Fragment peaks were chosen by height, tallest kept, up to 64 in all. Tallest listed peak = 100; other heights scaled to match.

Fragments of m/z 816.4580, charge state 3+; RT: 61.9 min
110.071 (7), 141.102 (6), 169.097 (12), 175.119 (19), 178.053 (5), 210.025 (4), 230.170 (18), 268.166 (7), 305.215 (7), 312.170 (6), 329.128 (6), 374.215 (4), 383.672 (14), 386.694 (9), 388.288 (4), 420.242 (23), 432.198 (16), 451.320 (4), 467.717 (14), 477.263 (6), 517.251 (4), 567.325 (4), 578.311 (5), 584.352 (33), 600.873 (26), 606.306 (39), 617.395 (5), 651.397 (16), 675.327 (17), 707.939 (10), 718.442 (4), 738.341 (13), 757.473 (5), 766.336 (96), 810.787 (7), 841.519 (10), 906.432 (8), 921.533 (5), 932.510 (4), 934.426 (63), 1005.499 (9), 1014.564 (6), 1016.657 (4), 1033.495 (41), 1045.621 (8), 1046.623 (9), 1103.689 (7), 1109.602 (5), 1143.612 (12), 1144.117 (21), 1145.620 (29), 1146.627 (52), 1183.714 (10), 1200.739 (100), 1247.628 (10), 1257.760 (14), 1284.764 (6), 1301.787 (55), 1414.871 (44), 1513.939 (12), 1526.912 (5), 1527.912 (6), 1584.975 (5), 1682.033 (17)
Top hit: (tmtpro)-DGEC(cam)PAVITPSK(tmtpro)PLAQR (firm)
Monoisotopic mass: 2446.3499 Da
Error: +0.9 ppm
Matched intensity: 73%
Bond coverage: 14 of 16
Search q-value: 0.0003
Protein's organism: Mus musculus
Observed mass: 2446.352 Da
Peak assignments:
int. PA-CO: 141.102
int. PA: 169.097
y1: 175.119
int. PAV: 268.166
cleaved tag: 305.215
int. C(cam)PA: 329.128
y3: 374.215
b1: 420.242
b2: 477.263
y5-NH3: 567.325
a3: 578.311
y5: 584.352
y8^2+: 600.873
b3: 606.306
int. PSK(tmtpro): 617.395
y9^2+: 651.397
y10^2+: 707.939
int. TPSK(tmtpro): 718.442
a4: 738.341
y11^2+: 757.473
b4: 766.336
prec-NH3^3+: 810.787
y13^2+: 841.519
a6: 906.432
y14^2+: 921.533
b12^2+: 932.510
b6: 934.426
a7: 1005.499
y16^2+: 1014.564
y6: 1016.657
b7: 1033.495
y7: 1103.689
y8-NH3: 1183.714
y8: 1200.739
b9: 1247.628
y9-NH3: 1284.764
y9: 1301.787
y10: 1414.871
y11: 1513.939
y12: 1584.975
y13: 1682.033

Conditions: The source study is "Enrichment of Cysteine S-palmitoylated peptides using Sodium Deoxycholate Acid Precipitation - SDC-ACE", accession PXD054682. The study's record names Acyrthosiphon pisum and Mus musculus. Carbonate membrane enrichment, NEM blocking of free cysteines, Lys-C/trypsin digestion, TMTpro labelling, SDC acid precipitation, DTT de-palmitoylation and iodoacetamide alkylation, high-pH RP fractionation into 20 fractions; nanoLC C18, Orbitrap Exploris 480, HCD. Recorded for this sample: material: tissue membrane protein fraction (pooled TMT mix of six tissues); tmt channels: kidney, heart, brain, liver, brown adipose tissue, white adipose tissue (2 replicates each), tissue mixture; extract: SDC-ACE enriched de-palmitoylated peptides; method: TMTpro labelling, high pH RP fractionation, Orbitrap Exploris 480, HCD; fraction: high pH fraction 05. The digest was prepared with trypsin. Precursor fragmentation: HCD.